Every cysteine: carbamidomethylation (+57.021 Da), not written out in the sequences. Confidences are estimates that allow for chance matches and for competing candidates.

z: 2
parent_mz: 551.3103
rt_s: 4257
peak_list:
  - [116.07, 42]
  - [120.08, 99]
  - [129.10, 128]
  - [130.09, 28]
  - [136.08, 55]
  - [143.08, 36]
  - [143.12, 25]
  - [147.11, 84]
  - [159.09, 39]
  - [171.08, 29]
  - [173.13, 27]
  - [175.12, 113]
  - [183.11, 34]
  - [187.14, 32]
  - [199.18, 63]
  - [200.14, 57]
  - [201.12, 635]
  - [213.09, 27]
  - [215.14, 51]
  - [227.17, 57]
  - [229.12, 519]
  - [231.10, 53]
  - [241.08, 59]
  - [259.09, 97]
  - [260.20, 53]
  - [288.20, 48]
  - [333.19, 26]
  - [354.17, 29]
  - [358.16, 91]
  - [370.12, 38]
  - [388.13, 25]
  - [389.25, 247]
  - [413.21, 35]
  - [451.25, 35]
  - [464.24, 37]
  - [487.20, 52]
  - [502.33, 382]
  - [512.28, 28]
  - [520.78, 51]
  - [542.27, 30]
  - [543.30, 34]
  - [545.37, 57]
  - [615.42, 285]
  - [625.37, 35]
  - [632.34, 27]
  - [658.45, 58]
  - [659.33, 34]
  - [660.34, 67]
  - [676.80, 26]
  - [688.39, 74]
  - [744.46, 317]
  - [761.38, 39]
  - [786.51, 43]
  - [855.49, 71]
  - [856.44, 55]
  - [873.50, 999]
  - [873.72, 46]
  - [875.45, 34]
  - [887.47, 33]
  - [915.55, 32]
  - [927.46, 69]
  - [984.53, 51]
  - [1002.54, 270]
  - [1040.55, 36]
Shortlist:
#1 VEEEIITLR (99%)
Modified residues: none; Calculated monoisotopic mass: 1100.6077 Da; Precursor error: -1.5 ppm; Intensity explained: 71%; Bond coverage: 8 of 8; Order taken from the database: none
Fragment ions: 175.12 (y1); 187.14 (IT-28 internal); 199.18 (II-28 internal); 201.12 (a2); 215.14 (IT internal); 227.17 (II internal); 229.12 (b2); 231.10 (EE-28 internal); 241.08 (EE-18 internal); 259.09 (EE internal); 288.20 (y2); 358.16 (b3); 370.12 (EEE-18 internal); 388.13 (EEE internal); 389.25 (y3); 487.20 (b4); 502.33 (y4); 615.42 (y5); 744.46 (y6); 855.49 (y7-18); 873.50 (y7); 984.53 (y8-18); 1002.54 (y8)

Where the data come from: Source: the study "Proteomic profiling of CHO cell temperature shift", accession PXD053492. The specimen is from Cricetulus griseus. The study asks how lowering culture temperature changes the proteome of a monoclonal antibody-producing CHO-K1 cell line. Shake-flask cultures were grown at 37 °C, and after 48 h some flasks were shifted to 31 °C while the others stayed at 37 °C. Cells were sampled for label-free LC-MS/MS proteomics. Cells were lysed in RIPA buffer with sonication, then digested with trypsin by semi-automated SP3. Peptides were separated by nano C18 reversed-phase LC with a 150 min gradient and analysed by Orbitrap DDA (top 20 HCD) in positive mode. Conditions of this sample: strain: CHO-K1 (monoclonal antibody producing); material: cells; medium: SFM-II; treatment: temperature shift to 31 °C. Digest: trypsin. Acquisition: HCD on Orbitrap Eclipse.